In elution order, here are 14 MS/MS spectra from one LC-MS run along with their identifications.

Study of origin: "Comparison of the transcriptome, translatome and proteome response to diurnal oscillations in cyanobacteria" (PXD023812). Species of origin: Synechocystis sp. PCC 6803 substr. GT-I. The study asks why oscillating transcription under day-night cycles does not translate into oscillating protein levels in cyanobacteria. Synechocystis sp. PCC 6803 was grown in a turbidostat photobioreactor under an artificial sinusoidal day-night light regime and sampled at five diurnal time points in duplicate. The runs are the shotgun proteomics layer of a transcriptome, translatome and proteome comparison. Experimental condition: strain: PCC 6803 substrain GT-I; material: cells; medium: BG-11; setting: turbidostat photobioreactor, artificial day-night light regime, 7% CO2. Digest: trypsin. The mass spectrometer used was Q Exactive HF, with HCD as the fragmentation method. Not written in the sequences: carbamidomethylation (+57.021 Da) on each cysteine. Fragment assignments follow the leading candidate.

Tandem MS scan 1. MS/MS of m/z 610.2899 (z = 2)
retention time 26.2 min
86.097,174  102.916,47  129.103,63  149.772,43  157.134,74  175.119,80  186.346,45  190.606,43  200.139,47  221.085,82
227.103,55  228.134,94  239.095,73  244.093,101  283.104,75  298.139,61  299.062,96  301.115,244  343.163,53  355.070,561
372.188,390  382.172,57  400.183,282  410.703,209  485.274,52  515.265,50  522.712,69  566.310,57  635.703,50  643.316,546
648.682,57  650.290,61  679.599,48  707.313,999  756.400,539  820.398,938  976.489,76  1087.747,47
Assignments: 707.313 is y6, 820.398 is y7, 643.316 is y6-CH4SO, 756.400 is y7-CH4SO, 372.188 is a5, 400.183 is b5, 301.115 is b4, 410.703 is y7 2+, 86.097 is immonium L/I, 244.093 is b3, 228.134 is AGV internal, 175.119 is y1, 976.489 is y9, 283.104 is b4-H2O, 650.290 is y5, 382.172 is b5-H2O, 343.163 is DAGV internal, 515.265 is y10-H2O 2+
ID: GDAGVIGEM[Oxidation]AQR
Posterior probability: 0.99
Precursor mass error: -0.9 ppm
Bond coverage: 6 of 11
From protein: Glycogen operon protein GlgX (glgX, P73608)

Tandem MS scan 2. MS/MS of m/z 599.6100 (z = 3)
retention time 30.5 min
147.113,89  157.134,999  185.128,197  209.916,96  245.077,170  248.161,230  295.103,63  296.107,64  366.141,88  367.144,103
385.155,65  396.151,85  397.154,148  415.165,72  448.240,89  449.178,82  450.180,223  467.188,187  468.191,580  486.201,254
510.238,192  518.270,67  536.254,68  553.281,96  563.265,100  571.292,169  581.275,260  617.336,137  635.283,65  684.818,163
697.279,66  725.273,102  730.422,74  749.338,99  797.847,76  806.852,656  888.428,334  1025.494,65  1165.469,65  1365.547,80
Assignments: 157.134 is a2, 806.852 is y14 2+, 888.428 is y8, 248.161 is y2, 185.128 is b2, 245.077 is DE internal, 684.818 is y12 2+, 563.265 is y5, 749.338 is y13 2+, 147.113 is y1, 448.240 is y4, 797.847 is y14-H2O 2+, 1025.494 is y9, 635.283 is y11 2+
ID: AIDEVEDHPDLDAETK
Posterior probability: 0.99
Precursor mass error: -1.7 ppm
Bond coverage: 10 of 15
From protein: Sll0513 protein (sll0513, Q55474)

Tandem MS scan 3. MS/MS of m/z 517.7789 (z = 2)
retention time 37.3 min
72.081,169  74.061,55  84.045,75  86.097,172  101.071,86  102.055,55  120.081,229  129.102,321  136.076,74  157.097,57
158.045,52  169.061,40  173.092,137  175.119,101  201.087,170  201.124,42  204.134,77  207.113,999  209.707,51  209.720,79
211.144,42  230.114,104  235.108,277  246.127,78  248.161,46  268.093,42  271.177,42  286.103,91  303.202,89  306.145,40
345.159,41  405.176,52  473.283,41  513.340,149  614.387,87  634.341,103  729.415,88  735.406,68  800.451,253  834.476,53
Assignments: 207.113 is a2, 129.102 is y1-H2O, 235.108 is b2, 800.451 is y8, 120.081 is immonium F, 86.097 is immonium L/I, 72.081 is immonium V, 513.340 is y5, 303.202 is y3, 729.415 is y7, 614.387 is y6, 204.134 is y2, 157.097 is VG internal, 74.061 is immonium T, 211.144 is PL internal, 306.145 is b3
ID: SFADTPLVGK
Posterior probability: 0.99
Precursor mass error: -1.1 ppm
Bond coverage: 6 of 9
From protein: Penicillin-binding protein 4 (dacB, Q55728)

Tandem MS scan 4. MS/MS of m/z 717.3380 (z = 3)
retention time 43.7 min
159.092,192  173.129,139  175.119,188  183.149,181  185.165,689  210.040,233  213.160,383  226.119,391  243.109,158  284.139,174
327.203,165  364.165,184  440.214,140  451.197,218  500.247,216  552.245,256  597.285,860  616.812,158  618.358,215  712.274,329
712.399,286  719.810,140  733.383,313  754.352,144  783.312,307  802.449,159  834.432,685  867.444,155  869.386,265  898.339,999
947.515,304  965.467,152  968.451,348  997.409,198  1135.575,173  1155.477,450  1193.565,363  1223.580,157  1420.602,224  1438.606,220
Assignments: 898.339 is y8, 185.165 is a2, 1155.477 is y11, 226.119 is QP internal, 213.160 is b2, 712.274 is y6, 783.312 is y7, 712.399 is b7, 552.245 is y5, 1420.602 is y13-H2O, 1438.606 is y13, 451.197 is y4, 997.409 is y9, 159.092 is immonium W, 364.165 is y3, 284.139 is PW internal, 243.109 is NQ internal, 719.810 is y13 2+
ID: IVSGLNQPWGTVDACTSCGK
Posterior probability: 0.99
Precursor mass error: -0.5 ppm
Bond coverage: 10 of 19
From protein: Hydrogenase subunit (hoxU, P74022)

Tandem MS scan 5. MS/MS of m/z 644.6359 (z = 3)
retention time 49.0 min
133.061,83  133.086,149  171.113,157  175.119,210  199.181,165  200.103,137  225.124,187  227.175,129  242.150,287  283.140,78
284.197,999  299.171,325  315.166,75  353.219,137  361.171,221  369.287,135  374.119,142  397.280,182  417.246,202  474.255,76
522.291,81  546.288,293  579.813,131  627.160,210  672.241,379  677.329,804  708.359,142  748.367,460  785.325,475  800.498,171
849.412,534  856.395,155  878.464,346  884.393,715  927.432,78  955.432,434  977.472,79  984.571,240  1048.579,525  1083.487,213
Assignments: 284.197 is LVA internal, 677.329 is y5, 884.393 is b7, 849.412 is y7, 785.325 is b6, 748.367 is y6, 955.432 is b8, 672.241 is b5, 299.171 is VAQ internal, 546.288 is y4, 1083.487 is b9, 175.119 is y1, 417.246 is y3, 171.113 is VA internal, 856.395 is a7, 200.103 is AQ internal, 977.472 is y8, 927.432 is a8
ID: [Gln->pyro-Glu]-QECDRLVAQTAMELER
Posterior probability: 0.99
Precursor mass error: -0.9 ppm
Bond coverage: 10 of 15
From protein: Trigger factor (tig, Q55511)

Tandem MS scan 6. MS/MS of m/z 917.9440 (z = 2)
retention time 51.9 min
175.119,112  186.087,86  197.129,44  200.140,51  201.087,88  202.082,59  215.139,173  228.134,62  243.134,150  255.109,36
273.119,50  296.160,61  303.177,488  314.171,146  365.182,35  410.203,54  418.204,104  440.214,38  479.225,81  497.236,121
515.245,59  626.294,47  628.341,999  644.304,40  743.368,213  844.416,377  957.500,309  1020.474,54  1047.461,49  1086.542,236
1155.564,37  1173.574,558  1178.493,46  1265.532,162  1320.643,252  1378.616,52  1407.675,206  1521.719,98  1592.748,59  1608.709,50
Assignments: 628.341 is y5, 1173.574 is y10, 303.177 is y2, 844.416 is y7, 957.500 is y8, 1320.643 is y11, 1086.542 is y9, 743.368 is y6, 1407.675 is y12, 215.139 is a2, 243.134 is b2, 314.171 is b3, 497.236 is b5-H2O, 175.119 is y1, 418.204 is y3, 1521.719 is y13, 186.087 is AN internal, 296.160 is b3-H2O, 1592.748 is y14, 515.245 is b5, 202.082 is NS internal, 410.203 is b4-H2O, 273.119 is ANS internal, 644.304 is b6-H2O, 1155.564 is y10-H2O, 255.109 is ANS-H2O internal
ID: ELANSFSELTDPIDQR
Posterior probability: 0.99
Precursor mass error: -0.6 ppm
Bond coverage: 13 of 15
From protein: Lysine--tRNA ligase (lysS, P73443)

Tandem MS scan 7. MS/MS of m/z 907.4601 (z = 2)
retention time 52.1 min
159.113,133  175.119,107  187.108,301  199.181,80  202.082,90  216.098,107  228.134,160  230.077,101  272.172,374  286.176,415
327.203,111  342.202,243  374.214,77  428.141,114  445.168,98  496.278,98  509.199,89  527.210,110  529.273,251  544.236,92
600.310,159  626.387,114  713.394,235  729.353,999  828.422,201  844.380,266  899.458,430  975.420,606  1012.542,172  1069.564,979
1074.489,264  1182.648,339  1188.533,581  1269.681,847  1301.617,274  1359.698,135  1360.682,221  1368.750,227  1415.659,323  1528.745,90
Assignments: 729.353 is y6, 975.420 is y8, 1188.533 is y10, 286.176 is b3, 1415.659 is y12, 187.108 is b2, 1301.617 is y11, 844.380 is y7, 1074.489 is y9, 228.134 is LN internal, 159.113 is a2, 626.387 is b6, 327.203 is VLN internal, 175.119 is y1, 496.278 is b5-NH3, 1528.745 is y13, 374.214 is y3
ID: SVVLNLNVMDPEEAQR
Posterior probability: 0.99
Precursor mass error: +0.9 ppm
Bond coverage: 11 of 15
From protein: Cell division protein SepF (sepF, P73376)

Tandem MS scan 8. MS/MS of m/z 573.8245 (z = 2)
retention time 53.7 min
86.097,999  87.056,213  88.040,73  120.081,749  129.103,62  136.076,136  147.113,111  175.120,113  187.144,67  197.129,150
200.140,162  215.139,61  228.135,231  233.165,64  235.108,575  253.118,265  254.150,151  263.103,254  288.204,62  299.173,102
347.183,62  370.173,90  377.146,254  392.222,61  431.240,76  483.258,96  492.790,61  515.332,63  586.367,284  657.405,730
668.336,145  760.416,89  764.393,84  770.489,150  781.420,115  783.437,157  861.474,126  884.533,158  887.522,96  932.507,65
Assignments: 86.097 is immonium L/I, 120.081 is immonium F, 197.129 is b2-H2O, 861.474 is y7, 147.113 is y1, 431.240 is y7 2+, 88.040 is immonium D, 187.144 is a2, 932.507 is y8, 129.103 is y1-H2O, 215.139 is b2
ID: ITAPLDFLEK
Posterior probability: 0.90
Precursor mass error: +1.1 ppm
Bond coverage: 3 of 9
From protein: Ribosomal RNA small subunit methyltransferase G (rsmG, Q55787)

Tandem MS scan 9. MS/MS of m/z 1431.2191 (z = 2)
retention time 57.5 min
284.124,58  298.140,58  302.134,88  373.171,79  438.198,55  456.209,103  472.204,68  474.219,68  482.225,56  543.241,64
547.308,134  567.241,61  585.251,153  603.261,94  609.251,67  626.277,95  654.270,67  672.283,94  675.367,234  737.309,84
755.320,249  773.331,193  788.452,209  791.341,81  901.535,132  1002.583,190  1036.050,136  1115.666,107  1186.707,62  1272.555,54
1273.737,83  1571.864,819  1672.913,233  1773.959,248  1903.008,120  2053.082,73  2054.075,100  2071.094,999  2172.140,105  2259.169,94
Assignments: 2071.094 is y20, 1571.864 is y15, 1773.959 is y17, 675.367 is y6, 1672.913 is y16, 788.452 is y7, 773.331 is b8-H2O, 1002.583 is y9, 585.251 is b6-H2O, 1036.050 is y20 2+, 547.308 is y5, 901.535 is y8, 1903.008 is y18, 1115.666 is y10, 2172.140 is y21, 456.209 is b5-H2O, 2054.075 is y20-NH3, 603.261 is b6, 672.283 is b7-H2O, 2259.169 is y22, 302.134 is b3, 1273.737 is y12, 791.341 is b8, 373.171 is b4, 2053.082 is y20-H2O, 474.219 is b5, 1186.707 is y11, 284.124 is b3-H2O, 298.140 is PAE internal, 1272.555 is b13-H2O
ID: TAEATESTPAETTPSNSALTLIQSELAK
Posterior probability: 0.99
Precursor mass error: +1.6 ppm
Bond coverage: 18 of 27
From protein: Slr0637 protein (slr0637, Q55715)

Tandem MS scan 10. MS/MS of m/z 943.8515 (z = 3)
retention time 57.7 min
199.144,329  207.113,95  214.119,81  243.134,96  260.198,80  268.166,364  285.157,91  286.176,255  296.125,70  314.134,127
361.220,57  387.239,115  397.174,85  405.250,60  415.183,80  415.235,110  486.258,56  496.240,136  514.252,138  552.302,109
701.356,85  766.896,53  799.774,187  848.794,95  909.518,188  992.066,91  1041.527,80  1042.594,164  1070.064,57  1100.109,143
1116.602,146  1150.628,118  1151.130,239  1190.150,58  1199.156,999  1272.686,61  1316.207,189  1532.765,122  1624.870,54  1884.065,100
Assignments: 1199.156 is y22 2+, 268.166 is b3-H2O, 199.144 is b2, 286.176 is b3, 1151.130 is y21 2+ isotope, 1316.207 is y24 2+, 1042.594 is y19 2+, 1100.109 is y20 2+, 514.252 is PTDTV internal, 314.134 is PTD internal, 1150.628 is y21 2+, 415.235 is b4-H2O, 552.302 is y4, 1884.065 is y17, 243.134 is EL internal, 848.794 is y23 3+, 992.066 is y18 2+, 415.183 is PTDT internal, 260.198 is y2, 296.125 is PTD-H2O internal, 1272.686 is y23 2+, 1190.150 is y22-H2O 2+
ID: VVSFPTDTVPALAVRPENSALIYELK
Posterior probability: 0.90
Precursor mass error: +0.1 ppm
Bond coverage: 10 of 25
From protein: L-threonylcarbamoyladenylate synthase (sll1866, P74144)

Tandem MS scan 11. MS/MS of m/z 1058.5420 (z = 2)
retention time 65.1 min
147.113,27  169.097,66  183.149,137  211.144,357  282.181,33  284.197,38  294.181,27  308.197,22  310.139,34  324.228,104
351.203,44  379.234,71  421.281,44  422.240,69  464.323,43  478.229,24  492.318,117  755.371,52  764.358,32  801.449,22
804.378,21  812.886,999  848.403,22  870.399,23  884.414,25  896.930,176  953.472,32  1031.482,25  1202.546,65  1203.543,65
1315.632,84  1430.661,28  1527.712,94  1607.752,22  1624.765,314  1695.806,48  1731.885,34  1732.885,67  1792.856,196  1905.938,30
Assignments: 812.886 is y15 2+, 211.144 is b2, 1624.765 is y15, 1792.856 is y17, 896.930 is y17 2+, 183.149 is a2, 492.318 is b5, 324.228 is b3, 1527.712 is y14, 1315.632 is y12, 379.234 is PIPA internal, 422.240 is y4, 169.097 is PA internal, 1203.543 is y11 isotope, 1202.546 is y11, 755.371 is y7, 1695.806 is y16, 351.203 is y3, 421.281 is b4, 464.323 is a5, 310.139 is PPD internal, 282.181 is IPA internal, 764.358 is y14 2+, 953.472 is y18 2+, 1905.938 is y18, 1430.661 is y13, 147.113 is y1, 294.181 is y2, 884.414 is y8, 1031.482 is y9, 478.229 is PAPPD internal, 308.197 is PIP internal, 848.403 is y16 2+, 801.449 is b8, 804.378 is y15-NH3 2+
ID: IPIPAPPDLGNFEGFEAGFK
Posterior probability: 0.99
Precursor mass error: +0.8 ppm
Bond coverage: 15 of 19
From protein: Light-dependent protochlorophyllide reductase (por, Q59987)

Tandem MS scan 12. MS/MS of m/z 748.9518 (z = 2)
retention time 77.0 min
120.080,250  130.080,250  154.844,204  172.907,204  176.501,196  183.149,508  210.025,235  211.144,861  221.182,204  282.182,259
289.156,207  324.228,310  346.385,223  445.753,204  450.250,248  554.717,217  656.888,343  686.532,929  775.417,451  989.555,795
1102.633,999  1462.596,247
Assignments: 1102.633 is y10, 989.555 is y9, 775.417 is y7, 656.888 is y12 2+, 324.228 is PLL internal, 282.182 is b3
ID: LAPLLTLLDTLADK
Posterior probability: 0.90
Precursor mass error: +1.9 ppm
Bond coverage: 5 of 13
From protein: Auxin-induced protein (slr0545, Q55493)

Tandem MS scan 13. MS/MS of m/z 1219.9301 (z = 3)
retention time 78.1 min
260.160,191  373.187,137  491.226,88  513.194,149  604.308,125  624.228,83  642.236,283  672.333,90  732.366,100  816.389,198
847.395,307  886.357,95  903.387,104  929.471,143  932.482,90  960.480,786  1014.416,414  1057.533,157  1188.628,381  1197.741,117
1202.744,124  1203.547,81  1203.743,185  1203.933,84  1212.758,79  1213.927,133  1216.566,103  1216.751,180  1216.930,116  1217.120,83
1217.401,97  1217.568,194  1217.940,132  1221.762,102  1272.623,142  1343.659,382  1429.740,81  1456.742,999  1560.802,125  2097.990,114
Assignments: 1456.742 is b13, 960.480 is b8, 1343.659 is b12, 1188.628 is y10, 847.395 is b7, 642.236 is PGDQDE internal, 260.160 is y2, 1057.533 is b9, 513.194 is PGDQD internal, 1272.623 is b11, 373.187 is PFQ internal, 1213.927 is parent-H2O 3+, 604.308 is b5, 1560.802 is y13, 2097.990 is b19, 732.366 is b6, 672.333 is b12 2+, 932.482 is a8, 491.226 is b4
ID: [Gln->pyro-Glu]-QEIHIQDLPSQALPGDQDEPFQPSLDQFQIQL
Posterior probability: 0.90
Precursor mass error: +1.4 ppm
Bond coverage: 12 of 31
From protein: Slr1127 protein (slr1127, P72654)

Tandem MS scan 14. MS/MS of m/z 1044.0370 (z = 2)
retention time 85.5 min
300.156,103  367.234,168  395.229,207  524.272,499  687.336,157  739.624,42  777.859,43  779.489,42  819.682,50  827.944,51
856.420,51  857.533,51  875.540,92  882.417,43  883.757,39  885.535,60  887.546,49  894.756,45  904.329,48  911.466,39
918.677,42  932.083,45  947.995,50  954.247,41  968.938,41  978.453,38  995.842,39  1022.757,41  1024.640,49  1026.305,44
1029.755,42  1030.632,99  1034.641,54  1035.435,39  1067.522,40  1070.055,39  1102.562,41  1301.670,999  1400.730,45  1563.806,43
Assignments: 1301.670 is y10, 524.272 is b5, 395.229 is b4, 367.234 is a4, 687.336 is b6, 300.156 is GLE internal, 1400.730 is y11, 1563.806 is y12, 978.453 is y7
ID: [Gln->pyro-Glu]-QIGLEYVPLLEICTWNR
Posterior probability: 0.90
Precursor mass error: +1.8 ppm
Bond coverage: 5 of 16
From protein: Sll0914 protein (sll0914, P74310)